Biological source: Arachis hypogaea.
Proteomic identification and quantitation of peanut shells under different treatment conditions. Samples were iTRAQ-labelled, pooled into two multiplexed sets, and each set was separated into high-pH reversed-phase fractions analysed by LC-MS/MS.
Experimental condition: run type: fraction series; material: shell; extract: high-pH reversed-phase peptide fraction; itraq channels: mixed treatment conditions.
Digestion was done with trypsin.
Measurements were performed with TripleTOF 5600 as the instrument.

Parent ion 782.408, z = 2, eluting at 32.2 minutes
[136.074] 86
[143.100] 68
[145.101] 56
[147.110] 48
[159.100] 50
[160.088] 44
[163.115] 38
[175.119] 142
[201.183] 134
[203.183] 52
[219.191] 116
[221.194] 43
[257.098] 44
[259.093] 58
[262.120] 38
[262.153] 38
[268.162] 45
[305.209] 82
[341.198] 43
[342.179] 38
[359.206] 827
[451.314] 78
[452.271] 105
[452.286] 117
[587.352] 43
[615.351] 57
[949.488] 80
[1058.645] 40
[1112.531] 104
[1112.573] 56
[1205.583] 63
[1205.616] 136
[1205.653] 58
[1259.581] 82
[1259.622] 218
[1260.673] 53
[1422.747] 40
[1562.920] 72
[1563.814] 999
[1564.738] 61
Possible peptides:
1) [iTRAQ8plex]-FYFNITDPSR (0.99)
Mods: an iTRAQ 8-plex tag on the N-terminus
Formula: C66[13C]7H106N17[15N]O20
Theoretical neutral mass: 1562.8036 Da
Matched intensity: 60%
Cleavages seen: 5 of 9
Explained peaks: immonium Y (136.074); y(1) (175.119); y(2) (262.153); y(3)-H2O (341.198); y(3)-NH3 (342.179); y(3) (359.206); b(1) (452.286); a(2) (587.352); b(2) (615.351); y(8) (949.488); y(9) (1112.531); b(7) (1205.616); prec (1563.814)